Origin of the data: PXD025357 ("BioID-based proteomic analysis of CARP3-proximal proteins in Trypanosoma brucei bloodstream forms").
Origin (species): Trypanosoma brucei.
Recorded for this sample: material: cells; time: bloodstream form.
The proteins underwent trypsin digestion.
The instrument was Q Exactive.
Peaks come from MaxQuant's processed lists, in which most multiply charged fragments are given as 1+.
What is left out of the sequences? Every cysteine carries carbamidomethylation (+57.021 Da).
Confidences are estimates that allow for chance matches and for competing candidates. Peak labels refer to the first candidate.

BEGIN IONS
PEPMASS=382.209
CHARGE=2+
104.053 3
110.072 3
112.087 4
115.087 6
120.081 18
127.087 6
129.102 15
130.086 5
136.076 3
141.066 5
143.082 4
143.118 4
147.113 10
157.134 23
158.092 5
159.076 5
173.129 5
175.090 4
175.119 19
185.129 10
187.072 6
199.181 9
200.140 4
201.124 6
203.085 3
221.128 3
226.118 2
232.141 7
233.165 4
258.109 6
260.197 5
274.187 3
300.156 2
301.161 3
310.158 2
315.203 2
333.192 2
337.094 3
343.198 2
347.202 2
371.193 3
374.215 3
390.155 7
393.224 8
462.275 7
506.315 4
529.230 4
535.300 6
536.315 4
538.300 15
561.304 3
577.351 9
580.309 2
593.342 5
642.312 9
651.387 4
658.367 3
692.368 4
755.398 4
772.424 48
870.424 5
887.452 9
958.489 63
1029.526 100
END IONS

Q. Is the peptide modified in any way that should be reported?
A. No, nothing to report.

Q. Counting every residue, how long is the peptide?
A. 7 amino acid residues.

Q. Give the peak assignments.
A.
m/z 175.119: y1 +R
m/z 393.224: y3 +AF
m/z 577.351: y5 +AL
m/z 692.368: y6 +D
m/z 187.072: b2 +AD
m/z 258.109: b3 +A
m/z 371.193: b4 +L
m/z 158.092: y1-NH3
m/z 159.076: a2
m/z 343.198: a4
m/z 112.087: imm(R-NH3)
m/z 120.081: imm(F)

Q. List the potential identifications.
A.
* ADALAFR - 98%

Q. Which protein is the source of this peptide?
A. Vacuolar ATP synthase subunit D, putative (Tb10.70.3600, Q38BM3), residues 36 to 42.

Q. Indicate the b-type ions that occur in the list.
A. b2, b3 and b4.

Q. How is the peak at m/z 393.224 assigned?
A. m/z 393.224 represents y3, namely the last 3 residues (AFR), charge 1+.